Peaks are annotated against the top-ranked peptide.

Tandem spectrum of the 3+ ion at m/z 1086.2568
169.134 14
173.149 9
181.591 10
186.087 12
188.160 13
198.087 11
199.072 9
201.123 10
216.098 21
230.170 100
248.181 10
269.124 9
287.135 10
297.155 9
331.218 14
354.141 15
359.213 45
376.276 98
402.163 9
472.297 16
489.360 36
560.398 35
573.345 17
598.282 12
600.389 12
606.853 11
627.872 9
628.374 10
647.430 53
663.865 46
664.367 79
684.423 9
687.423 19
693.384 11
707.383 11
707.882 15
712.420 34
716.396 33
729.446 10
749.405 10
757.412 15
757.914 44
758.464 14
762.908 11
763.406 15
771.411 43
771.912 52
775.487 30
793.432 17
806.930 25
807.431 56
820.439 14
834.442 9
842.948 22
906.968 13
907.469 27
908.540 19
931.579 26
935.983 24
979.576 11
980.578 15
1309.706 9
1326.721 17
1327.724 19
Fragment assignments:
| m/z | ion |
|---|---|
| 376.276 | y_1+ |
| 489.360 | y_2+ |
| 560.398 | y_3+ |
| 647.430 | y_4+ |
| 775.487 | y_5+ |
| 931.579 | y_7+ |
| 359.213 | b_1+ |
| 472.297 | b_2+ |
| 573.345 | b_3+ |
| 729.446 | b_4+ |
| 1326.721 | b_10+ |
| 663.865 | b_10++ |
| 707.383 | b_11++ |
| 771.411 | b_12++ |
| 806.930 | b_13++ |
| 906.968 | b_15++ |
| 758.464 | y_5-NH3+ |
| 712.420 | b_4-NH3+ |
| 908.540 | b_6-NH3+ |
| 979.576 | b_7-NH3+ |
| 1309.706 | b_10-NH3+ |
| 331.218 | a_1+ |
| 186.087 | GAG internal |
| 198.087 | SQ-H2O internal |
| 201.123 | SL internal |
| 216.098 | SQ internal |
| 269.124 | ASQ-H2O internal |
| 287.135 | ASQ internal |
| 402.163 | ASQD internal |
| 598.282 | PVASQD internal |
| 230.170 | whole tag |
| 707.882 | b_11++ isotope |
| 771.912 | b_12++ isotope |
| 907.469 | b_15++ isotope |
| 1327.724 | b_10+ isotope |
Best hit: [+229.1629]-ELTRPVASQDSQAAEGAGGASLGVQSALK[+229.1629]
Confidence: very strong, 99%
Mass error: +0.6 ppm; Share of listed intensity explained: 64%; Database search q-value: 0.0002; Precursor neutral mass: 3255.749 Da

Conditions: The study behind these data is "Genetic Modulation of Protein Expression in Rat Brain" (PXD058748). Species sampled: Rattus norvegicus. Conditions of this sample: material: whole brain. Proteolysis: trypsin. Acquisition: HCD on Orbitrap Fusion.